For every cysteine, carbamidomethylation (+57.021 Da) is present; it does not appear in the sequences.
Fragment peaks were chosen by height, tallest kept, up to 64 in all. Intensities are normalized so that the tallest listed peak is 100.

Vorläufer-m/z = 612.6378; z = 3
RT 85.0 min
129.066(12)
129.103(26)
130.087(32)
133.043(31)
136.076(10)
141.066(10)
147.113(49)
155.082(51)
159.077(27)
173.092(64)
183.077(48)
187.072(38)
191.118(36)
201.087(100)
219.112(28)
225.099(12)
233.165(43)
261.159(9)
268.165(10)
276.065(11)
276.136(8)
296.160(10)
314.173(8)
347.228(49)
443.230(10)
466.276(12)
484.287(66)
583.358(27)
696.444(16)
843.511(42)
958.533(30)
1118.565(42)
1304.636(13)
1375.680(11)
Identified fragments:
147.113 y1 +K
347.228 y3 +SL
484.287 y4 +H
583.358 y5 +V
696.444 y6 +L
843.511 y7 +F
958.533 y8 +D
1118.565 y9 +C
1304.636 y11 +GE
1375.680 y12 +A
201.087 b2 +EA
314.173 b3 +L
129.103 y1-H2O
130.087 y1-NH3
466.276 y4-H2O
183.077 b2-H2O
296.160 b3-H2O
443.230 b4-H2O
173.092 a2
129.066 internal AG
159.077 internal GE-CO
187.072 internal GE
191.118 internal FA-CO
219.112 internal FA
225.099 internal HS
233.165 internal LF-CO
261.159 internal LF
276.065 internal CD
276.136 internal FAG
133.043 imm C(cam)
First choice: EALFAGECDFLVHSLK
Certainty: confident, 99%
Calculated monoisotopic mass: 1834.8924 Da
Share of listed intensity explained: 92%
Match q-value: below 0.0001
Observed mass: 1834.892 Da

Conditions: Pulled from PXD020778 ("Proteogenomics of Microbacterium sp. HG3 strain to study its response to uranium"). Sample: Microbacterium sp. For digestion, trypsin was used. Recorded on Q Exactive HF.